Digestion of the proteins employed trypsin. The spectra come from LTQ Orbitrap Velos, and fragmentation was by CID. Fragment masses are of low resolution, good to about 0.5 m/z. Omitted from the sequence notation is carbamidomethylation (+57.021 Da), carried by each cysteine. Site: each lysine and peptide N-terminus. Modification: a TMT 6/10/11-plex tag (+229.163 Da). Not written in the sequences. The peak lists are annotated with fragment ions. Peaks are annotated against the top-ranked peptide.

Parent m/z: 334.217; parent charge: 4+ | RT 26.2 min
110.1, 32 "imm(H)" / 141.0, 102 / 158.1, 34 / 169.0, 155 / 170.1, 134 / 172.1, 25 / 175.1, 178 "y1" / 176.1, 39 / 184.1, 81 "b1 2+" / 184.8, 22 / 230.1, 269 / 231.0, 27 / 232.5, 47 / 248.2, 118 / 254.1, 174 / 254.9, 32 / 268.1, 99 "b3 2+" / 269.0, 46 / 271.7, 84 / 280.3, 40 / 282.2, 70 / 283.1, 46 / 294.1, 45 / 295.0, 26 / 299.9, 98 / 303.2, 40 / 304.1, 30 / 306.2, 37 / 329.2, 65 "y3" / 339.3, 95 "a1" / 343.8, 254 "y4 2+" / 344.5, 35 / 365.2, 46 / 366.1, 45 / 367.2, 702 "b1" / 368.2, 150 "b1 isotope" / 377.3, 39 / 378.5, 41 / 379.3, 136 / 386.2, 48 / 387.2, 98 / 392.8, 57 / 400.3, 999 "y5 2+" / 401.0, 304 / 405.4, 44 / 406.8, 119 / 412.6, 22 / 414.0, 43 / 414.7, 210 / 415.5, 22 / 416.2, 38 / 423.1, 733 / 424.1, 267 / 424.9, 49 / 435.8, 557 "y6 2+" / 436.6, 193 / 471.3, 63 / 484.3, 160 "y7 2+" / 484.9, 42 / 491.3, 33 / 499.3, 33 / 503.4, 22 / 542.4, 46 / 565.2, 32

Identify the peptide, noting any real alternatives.
* HPALKPGR 99%

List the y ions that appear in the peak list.
y1, y3, y4, y5, y6 and y7.

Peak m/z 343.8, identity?
The identity of the m/z 343.8 peak is y4 2+: the last 4 residues (KPGR), charge 2+.